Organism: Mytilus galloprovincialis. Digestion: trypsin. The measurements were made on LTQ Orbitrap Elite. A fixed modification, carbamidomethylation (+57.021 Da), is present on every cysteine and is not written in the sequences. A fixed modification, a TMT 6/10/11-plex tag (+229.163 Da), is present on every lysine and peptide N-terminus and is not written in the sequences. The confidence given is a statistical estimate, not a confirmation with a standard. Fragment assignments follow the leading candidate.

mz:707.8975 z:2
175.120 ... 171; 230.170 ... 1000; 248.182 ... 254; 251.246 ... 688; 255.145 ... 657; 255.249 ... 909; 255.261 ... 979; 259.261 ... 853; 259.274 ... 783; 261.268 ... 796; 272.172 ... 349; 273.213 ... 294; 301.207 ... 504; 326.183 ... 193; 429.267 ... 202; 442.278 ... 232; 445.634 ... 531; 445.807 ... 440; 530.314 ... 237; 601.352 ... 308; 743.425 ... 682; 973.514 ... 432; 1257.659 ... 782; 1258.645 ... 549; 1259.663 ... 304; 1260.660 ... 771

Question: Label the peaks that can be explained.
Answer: [(175.120, "y1 +R"), (272.172, "y2 +P"), (442.278, "y4 +VA"), (301.207, "b1 +A"), (429.267, "b2 +Q"), (530.314, "b3 +T"), (601.352, "b4 +A"), (743.425, "b6 +AA"), (973.514, "b8 +TE"), (255.145, "y2-NH3"), (326.183, "y3-NH3"), (273.213, "a1"), (230.170, "whole tag")]

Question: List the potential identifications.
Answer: AQTAAATEVAPR (prob. 0.90)

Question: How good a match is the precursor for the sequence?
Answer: Expected m/z 707.8962; deviation +1.8 ppm.